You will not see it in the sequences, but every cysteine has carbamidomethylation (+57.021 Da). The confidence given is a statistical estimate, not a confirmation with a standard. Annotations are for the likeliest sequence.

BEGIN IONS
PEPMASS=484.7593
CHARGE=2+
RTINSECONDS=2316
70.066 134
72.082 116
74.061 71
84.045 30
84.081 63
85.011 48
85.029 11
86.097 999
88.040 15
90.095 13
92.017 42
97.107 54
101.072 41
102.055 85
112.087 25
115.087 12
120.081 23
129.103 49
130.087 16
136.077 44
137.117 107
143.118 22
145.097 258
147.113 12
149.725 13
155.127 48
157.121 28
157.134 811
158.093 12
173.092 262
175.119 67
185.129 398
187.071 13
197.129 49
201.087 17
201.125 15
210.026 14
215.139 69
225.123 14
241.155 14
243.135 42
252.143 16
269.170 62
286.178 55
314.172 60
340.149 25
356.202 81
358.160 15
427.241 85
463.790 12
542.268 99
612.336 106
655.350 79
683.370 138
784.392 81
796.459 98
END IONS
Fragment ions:
ion	m/z
y1 +K(+8.01)	155.127
y2 +N	269.170
y3 +S	356.202
y4 +A	427.241
y5 +D	542.268
y6 +L	655.350
y7 +E	784.392
b2 +AL	185.129
b3 +E	314.172
y1-H2O	137.117
y2-NH3	252.143
a2	157.134
a3	286.178
internal DA	187.071
internal LE-CO	215.139
internal LE-H2O	225.123
internal LE	243.135
internal ELD-H2O	340.149
internal ELD	358.160
imm(E-H2O)	84.045
imm(L/I)	86.097
imm(D)	88.040
imm(E)	102.055
Proposed peptide: ALELDASNK(+8.01)
Reliability: confident, 99%
Mods: a heavy SILAC label on K9
Molecular formula: C34[13C]6H69N9[15N]2O16
Error: -2.6 ppm
Matched intensity: 63%
Cleavages seen: 7 of 8
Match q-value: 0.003
Observed mass: 967.504 Da
Order taken from the database: A1-L2

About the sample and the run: The peptides come from proteins digested with trypsin. Instrument = Q Exactive Plus; fragmentation = HCD.